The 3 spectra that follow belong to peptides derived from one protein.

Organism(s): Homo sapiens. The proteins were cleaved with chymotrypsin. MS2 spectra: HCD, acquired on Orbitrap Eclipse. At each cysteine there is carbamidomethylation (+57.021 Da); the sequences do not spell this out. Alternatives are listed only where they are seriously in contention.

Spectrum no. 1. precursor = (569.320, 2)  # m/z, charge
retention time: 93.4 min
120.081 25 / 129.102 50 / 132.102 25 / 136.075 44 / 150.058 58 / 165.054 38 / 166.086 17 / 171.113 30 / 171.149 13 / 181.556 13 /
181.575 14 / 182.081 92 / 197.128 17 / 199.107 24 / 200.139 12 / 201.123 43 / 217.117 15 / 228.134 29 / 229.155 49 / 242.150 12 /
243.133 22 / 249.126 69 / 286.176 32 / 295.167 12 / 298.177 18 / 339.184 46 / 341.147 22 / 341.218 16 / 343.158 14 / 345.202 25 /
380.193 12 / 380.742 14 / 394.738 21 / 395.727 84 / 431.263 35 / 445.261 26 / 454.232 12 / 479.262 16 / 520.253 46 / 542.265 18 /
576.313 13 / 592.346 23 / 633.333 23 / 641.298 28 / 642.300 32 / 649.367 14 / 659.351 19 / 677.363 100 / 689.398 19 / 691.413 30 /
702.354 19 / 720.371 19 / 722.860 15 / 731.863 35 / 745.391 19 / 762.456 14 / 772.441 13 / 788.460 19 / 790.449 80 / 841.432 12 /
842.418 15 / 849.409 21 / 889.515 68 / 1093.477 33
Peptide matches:
1. TPVLEHLVVM | 99%
Peaks accounted for: {"150.058": "y1", "249.126": "y2", "199.107": "b2", "298.177": "b3", "677.363": "b6", "339.184": "b6 2+", "790.449": "b7", "395.727": "b7 2+", "889.515": "b8", "445.261": "b8 2+", "659.351": "b6-H2O", "772.441": "b7-H2O", "171.113": "a2", "649.367": "a6", "762.456": "a7", "380.193": "int. LEH", "479.262": "int. VLEH", "576.313": "int. PVLEH", "689.398": "int. PVLEHL"}

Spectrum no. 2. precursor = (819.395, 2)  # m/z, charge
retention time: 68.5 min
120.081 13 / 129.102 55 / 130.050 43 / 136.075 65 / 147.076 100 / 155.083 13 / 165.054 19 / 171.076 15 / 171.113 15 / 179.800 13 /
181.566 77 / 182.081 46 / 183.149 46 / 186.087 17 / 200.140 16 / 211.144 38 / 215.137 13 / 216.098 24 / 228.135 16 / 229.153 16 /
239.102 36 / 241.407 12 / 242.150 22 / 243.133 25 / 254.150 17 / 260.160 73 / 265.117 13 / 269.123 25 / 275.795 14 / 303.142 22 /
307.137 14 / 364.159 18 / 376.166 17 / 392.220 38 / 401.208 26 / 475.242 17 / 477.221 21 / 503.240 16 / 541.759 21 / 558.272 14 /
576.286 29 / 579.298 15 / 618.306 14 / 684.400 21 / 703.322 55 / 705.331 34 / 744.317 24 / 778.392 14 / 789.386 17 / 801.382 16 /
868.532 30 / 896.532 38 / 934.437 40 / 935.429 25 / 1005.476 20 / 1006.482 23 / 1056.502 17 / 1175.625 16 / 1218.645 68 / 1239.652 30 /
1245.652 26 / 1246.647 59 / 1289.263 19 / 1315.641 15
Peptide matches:
1. TPMFVETQASQGTLQ | 99%
Peaks accounted for: {"147.076": "y1", "260.160": "y2", "477.221": "b4", "576.286": "b5", "705.331": "b6", "934.437": "b8", "1005.476": "b9", "130.050": "y1-NH3", "242.150": "y2-H2O", "243.133": "y2-NH3", "401.208": "y4-NH3", "558.272": "b5-H2O", "171.113": "a2", "475.242": "int. PMFV", "120.081": "imm F", "1006.482": "b9 iso1"}

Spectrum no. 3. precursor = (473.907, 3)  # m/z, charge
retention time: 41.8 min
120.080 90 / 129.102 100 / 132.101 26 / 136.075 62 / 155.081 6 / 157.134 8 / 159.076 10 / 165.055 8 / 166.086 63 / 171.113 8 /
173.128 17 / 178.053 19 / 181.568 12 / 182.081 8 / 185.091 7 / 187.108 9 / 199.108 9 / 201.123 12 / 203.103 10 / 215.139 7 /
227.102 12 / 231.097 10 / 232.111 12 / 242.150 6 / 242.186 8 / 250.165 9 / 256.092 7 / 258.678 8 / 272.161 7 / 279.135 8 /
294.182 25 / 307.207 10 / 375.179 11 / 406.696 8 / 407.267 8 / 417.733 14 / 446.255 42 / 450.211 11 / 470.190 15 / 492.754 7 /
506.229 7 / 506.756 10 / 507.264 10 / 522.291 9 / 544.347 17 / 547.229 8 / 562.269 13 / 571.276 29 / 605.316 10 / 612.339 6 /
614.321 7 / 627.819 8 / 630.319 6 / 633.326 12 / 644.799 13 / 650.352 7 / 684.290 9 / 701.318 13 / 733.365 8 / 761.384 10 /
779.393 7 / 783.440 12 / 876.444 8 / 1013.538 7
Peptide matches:
1. TECRHKSIELF | 99%
Peaks accounted for: {"166.086": "y1", "231.097": "b2", "547.229": "b4", "684.290": "b5", "406.696": "b6 2+", "450.211": "b7 2+", "506.756": "b8 2+", "571.276": "b9 2+", "627.819": "b10 2+", "562.269": "b9-H2O 2+", "203.103": "a2", "120.080": "imm F"}

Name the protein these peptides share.
DNA-dependent protein kinase catalytic subunit (PRKDC, P78527).